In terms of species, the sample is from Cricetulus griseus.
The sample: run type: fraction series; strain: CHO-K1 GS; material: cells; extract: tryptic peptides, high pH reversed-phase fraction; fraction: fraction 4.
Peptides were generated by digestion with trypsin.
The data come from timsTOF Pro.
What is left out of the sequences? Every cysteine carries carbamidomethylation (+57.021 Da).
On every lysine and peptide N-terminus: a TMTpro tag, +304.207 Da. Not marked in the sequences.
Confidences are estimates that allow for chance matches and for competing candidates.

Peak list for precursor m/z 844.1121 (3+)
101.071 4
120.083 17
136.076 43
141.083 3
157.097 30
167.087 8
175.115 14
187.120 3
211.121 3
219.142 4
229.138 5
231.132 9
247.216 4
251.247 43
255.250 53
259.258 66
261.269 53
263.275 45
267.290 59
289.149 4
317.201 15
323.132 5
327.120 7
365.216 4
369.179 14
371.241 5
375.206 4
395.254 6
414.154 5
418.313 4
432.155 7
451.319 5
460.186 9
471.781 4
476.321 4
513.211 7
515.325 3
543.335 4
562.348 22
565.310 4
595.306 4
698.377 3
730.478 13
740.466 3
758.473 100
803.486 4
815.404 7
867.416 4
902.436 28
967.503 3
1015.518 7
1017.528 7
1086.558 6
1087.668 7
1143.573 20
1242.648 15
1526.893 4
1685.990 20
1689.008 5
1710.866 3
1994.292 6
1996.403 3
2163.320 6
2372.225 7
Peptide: LGSPVPSCSVVGAISSYYVQR
Chance of being right: 90%
Formula: C106[13C]7H181N27[15N]2O34S | Monoisotopic mass: 2529.3222 Da | Error: -3.1 ppm | Share of listed intensity explained: 31% | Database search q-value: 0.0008 | Measured neutral mass: 2529.314 Da | Residues the ladder does not order: L1-S3, P4-V5, P6-V10, S16-Y17, Y18-R21
Assigned peaks:
m/z 101.07: Q immonium
m/z 136.08: Y immonium
m/z 432.16: int PSCS
m/z 562.35: b3
m/z 565.31: y4
m/z 730.48: a5
m/z 740.47: b5-H2O
m/z 758.47: b5
m/z 815.40: y6
m/z 902.44: y7
m/z 1015.52: y8
m/z 1086.56: y9
m/z 1143.57: y10
m/z 1242.65: y11